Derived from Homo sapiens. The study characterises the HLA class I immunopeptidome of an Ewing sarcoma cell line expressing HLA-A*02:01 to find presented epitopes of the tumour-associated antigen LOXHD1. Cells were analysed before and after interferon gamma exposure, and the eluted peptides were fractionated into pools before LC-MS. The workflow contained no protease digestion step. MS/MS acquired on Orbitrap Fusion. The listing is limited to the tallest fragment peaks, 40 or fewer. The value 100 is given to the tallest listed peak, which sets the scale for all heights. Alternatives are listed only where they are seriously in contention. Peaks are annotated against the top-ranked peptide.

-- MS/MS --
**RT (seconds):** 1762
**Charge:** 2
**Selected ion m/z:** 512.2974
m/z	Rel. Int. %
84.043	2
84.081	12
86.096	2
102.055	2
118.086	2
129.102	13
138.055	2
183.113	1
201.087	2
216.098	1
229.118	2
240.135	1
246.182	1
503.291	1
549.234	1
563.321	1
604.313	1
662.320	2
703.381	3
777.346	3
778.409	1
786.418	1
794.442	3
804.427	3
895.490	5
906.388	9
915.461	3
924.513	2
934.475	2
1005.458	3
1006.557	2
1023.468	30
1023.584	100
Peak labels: [(118.086, "y_1 +V"), (246.182, "y_2 +K"), (794.442, "y_7"), (895.490, "y_8 +T"), (563.321, "b_5"), (778.409, "b_7 +SQ"), (503.291, "prec-H2O^2"), (1023.584, "prec"), (84.043, "Q-NH3 immonium"), (84.081, "K-NH3 immonium")]
Proposed sequence: KTFSVSQKV
Reliability: high, 90%
Molecular formula: C46H78N12O14
Precursor error: +4.1 ppm
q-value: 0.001
Protein: Abnormal spindle-like microcephaly-associated protein (ASPM, Q8IZT6)
Location: 177-185
Measured neutral mass: 1022.580 Da
Residues whose order the peaks leave open: F3-V5, S6-Q7
Apparently also in the isolation window: AM[Oxidation]KSDIDEV, 2+, precursor 512.24. Ions: b_5 549.234, b_6 662.320, b_7 777.346, b_8 906.388